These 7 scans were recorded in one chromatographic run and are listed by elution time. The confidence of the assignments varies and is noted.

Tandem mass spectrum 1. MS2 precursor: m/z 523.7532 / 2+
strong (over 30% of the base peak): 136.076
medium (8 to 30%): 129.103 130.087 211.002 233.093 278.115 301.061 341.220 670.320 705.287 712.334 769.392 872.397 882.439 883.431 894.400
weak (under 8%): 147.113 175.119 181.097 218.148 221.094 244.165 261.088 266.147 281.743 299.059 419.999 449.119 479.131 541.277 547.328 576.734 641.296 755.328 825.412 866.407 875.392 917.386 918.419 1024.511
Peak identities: 147.113 (y1 +K), 218.148 (y2 +A), 670.320 (y6), 769.392 (y7 +V), 883.431 (y8 +N), 278.115 (b2 +YN), 129.103 (y1-H2O), 130.087 (y1-NH3), 866.407 (y8-NH3), 261.088 (b2-NH3), 136.076 (Imm-Y)
Interpretation: YNVEMIGAK + a sodium ion in place of a proton (+21.982 Da) (site open)
Chance of being right: 90%

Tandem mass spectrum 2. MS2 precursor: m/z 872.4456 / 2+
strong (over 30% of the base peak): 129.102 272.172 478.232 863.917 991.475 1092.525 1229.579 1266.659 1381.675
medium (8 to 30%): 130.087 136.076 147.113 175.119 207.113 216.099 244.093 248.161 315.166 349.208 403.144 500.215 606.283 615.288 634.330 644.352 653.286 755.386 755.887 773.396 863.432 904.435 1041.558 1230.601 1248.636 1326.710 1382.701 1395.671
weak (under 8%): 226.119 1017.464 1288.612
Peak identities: 147.113 (y1 +K), 248.161 (y2 +T), 349.208 (y3 +T), 1381.675 (y12), 755.386 (y13^2 +K), 478.232 (b4), 1266.659 (b11), 1395.671 (b12 +E), 129.102 (y1-H2O), 130.087 (y1-NH3), 1248.636 (b11-H2O), 207.113 (a2), 863.432 (precursor-H2O^2), 863.917 (precursor-NH3^2), 136.076 (Imm-Y), 755.887 (y13^2 M+1)
Interpretation: AYKDPENTLVLETTK and a sodium ion in place of a proton (+21.982 Da), position not fixed by the fragments
Chance of being right: 90%

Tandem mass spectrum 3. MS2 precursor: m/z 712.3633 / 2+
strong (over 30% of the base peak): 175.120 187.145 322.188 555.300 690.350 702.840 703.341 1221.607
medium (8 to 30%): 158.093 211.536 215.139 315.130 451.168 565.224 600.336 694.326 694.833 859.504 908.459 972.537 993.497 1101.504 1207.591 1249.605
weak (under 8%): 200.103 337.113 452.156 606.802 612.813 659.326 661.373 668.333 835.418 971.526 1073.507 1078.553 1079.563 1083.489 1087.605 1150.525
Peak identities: 175.120 (y1 +R), 859.504 (y8), 1087.605 (y10 +VE), 612.813 (y11^2 +D[+21.9819]), 200.103 (b2 +AQ), 337.113 (b3 +D[+21.9819]), 565.224 (b5 +VE), 1150.525 (b11), 1249.605 (b12 +V), 158.093 (y1-NH3), 322.188 (y6-NH3^2), 971.526 (y9-NH3), 1207.591 (y11-NH3), 668.333 (y12-NH3^2), 1221.607 (a12)
Interpretation: AQDVEAQLTATVR plus a sodium ion in place of a proton (+21.982 Da), site not determined
Chance of being right: 40%

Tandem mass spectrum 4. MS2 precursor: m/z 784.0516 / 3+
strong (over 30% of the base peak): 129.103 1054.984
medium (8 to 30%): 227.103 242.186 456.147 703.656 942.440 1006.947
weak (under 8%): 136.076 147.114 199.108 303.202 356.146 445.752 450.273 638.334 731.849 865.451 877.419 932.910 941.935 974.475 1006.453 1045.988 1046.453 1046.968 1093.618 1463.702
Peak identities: none
Interpretation: unassigned

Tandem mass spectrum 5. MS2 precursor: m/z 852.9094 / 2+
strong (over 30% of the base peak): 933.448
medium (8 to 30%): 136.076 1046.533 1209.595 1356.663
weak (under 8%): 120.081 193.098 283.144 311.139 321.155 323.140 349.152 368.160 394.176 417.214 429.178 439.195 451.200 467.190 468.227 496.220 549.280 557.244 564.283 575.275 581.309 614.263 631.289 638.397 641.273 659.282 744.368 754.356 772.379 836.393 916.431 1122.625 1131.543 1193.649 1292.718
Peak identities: 549.280 (y4), 836.393 (y7 +GTE), 933.448 (y8 +P), 1046.533 (y9 +I), 1209.595 (y10 +Y), 1356.663 (y11 +F), 349.152 (b4), 496.220 (b5 +F), 659.282 (b6 +Y), 916.431 (y8-NH3), 641.273 (b6-H2O), 754.356 (b7-H2O), 321.155 (a4), 468.227 (a5), 631.289 (a6), 283.144 (int(YF-CO)), 311.139 (int(YF)), 368.160 (int(GYF)), 439.195 (int(AGYF)), 120.081 (Imm-F), 136.076 (Imm-Y)
Interpretation: GAGYFYIPGTETC[+57.0215]LR
Chance of being right: 90%

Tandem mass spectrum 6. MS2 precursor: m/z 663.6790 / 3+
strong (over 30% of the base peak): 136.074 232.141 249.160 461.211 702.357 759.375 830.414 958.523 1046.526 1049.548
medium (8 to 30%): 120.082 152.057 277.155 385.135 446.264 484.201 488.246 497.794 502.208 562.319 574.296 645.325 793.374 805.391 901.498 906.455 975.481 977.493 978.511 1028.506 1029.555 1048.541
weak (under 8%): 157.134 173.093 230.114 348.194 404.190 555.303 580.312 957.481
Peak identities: 232.141 (y2 +GR), 404.190 (y4 +GN[+0.9840]), 461.211 (y5 +G), 574.296 (y6 +I), 645.325 (y7 +A), 702.357 (y8 +G), 759.375 (y9 +G), 830.414 (y10 +A), 173.093 (b2 +TA), 230.114 (b3 +G), 805.391 (b10), 975.481 (b12 +LG), 1046.526 (b13 +A), 957.481 (b12-H2O), 136.074 (Imm-Y)
Interpretation: TAGYGVGGAALGALAGGAIGGN[+0.9840]GR
Chance of being right: 98%

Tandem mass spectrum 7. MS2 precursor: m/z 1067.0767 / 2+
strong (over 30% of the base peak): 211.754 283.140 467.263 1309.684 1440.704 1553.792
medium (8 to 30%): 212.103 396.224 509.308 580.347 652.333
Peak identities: 652.333 (y6), 1309.684 (y12), 396.224 (b4), 467.263 (b5 +A), 580.347 (b6 +I), 212.103 (int(PN)), 283.140 (int(APN)), 509.308 (int(PNAIL))
Interpretation: IAPNAILMPSFVNLGAYVDK
Chance of being right: 90%

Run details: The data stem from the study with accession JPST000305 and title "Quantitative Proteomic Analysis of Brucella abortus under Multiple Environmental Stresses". The sample material stems from Brucella abortus. Experimental condition: strain: 104-M; material: cells. The peptides result from digestion with trypsin. MS/MS acquired on Q Exactive.